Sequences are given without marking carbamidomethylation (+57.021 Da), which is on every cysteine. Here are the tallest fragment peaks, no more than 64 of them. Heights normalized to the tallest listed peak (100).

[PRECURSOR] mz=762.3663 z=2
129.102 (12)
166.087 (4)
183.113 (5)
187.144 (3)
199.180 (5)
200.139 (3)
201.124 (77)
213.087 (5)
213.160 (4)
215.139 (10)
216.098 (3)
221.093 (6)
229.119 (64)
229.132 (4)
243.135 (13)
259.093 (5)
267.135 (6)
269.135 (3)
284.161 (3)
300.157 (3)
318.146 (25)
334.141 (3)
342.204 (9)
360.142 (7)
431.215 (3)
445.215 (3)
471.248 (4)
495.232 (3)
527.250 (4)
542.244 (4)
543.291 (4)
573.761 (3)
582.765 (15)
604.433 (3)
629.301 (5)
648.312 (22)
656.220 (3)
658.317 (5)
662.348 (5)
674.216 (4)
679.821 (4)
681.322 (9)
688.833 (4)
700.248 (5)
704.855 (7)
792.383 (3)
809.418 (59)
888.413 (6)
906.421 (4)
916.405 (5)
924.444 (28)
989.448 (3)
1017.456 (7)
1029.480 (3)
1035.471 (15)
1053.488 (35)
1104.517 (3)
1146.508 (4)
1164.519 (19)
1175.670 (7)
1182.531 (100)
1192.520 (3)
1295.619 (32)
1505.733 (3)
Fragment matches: 166.087 [y1], 201.124 [a2], 215.139 [internal IE-28], 229.119 [b2], 243.135 [internal IE], 259.093 [internal EE], 267.135 [y2], 342.204 [b3], 360.142 [internal EET], 471.248 [b4], 527.250 [y8(2+)], 543.291 [internal KREE], 582.765 [y9-18(2+)], 629.301 [b10(2+)], 648.312 [y10(2+)], 679.821 [b11(2+)], 681.322 [y5], 704.855 [y11(2+)], 809.418 [y6], 924.444 [y7], 1035.471 [y8-18], 1053.488 [y8], 1164.519 [y9-18], 1182.531 [y9], 1295.619 [y10]
Top hit: DLIEEDKREETF, probability 0.99
Modified residues: none
Formula: C65H102N16O26
Precursor mass error: +1.9 ppm
Explained intensity: 75%
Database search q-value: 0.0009
Precursor neutral mass: 1522.718 Da
Termini: one end was not made by the enzyme
Residues the ladder does not order: R8-E10

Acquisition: The sample material stems from Caenorhabditis elegans. The sample: strain: syp-4::ha(ie29); gfp::cosa-1(meIs8); genotype: HA-tagged SYP-4, GFP-tagged COSA-1; material: meiotic nuclei from germline; time: young adult (48 hours after L1); medium: peptone-enriched nematode growth medium with E. coli OP50; treatment: bait: anti-HA antibody (SYP-4::HA); extract: anti-HA immunoprecipitation, in-gel digestion. Enzyme used for proteolysis: chymotrypsin.